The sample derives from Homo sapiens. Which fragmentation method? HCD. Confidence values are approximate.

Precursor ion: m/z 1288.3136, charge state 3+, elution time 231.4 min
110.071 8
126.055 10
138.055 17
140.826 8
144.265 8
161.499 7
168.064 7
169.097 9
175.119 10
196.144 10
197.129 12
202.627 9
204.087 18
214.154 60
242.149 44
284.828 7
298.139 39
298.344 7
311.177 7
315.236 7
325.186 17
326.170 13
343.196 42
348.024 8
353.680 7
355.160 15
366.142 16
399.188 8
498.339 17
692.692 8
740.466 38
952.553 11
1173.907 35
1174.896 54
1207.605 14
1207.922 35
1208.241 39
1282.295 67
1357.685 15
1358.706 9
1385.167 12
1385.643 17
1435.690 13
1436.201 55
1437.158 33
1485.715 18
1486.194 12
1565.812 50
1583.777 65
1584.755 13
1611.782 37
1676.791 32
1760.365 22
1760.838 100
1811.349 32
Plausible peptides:
#1 QITPAEGPVVTAQYDC[Carbamidomethyl]LGC[Carbamidomethyl]VHPISTQSPDLEPILR as its M+1 isotope [high, 90%]
Formula: C168H269N45O55S2; Calculated mass: 3860.9077 Da; Backbone bonds with an ion: 9 of 34; Source protein: Kininogen-1 (KNG1, P01042); Protein positions: 127-161; Species: Homo sapiens; Residues the ladder does not order: Q1-I2, P4-E6, G7-V10, A12-S27, P28-D29, L30-E31, P32-L34
Annotated peaks: 175.119 [y1] | 498.339 [y4] | 740.466 [y6] | 952.553 [y8] | 1385.167 [y24^2] | 1435.690 [y25^2] | 1611.782 [y29^2] | 1760.365 [y32^2] | 1173.907 [y32^3] | 242.149 [b2] | 343.196 [b3] | 325.186 [b3-H2O] | 326.170 [b3-NH3] | 214.154 [a2] | 1282.295 [precursor-NH3^3] | 298.139 [PAE internal] | 355.160 [PAEG internal] | 399.188 [TPAE internal] | 110.071 [H immonium] | 1436.201 [y25^2 isotope]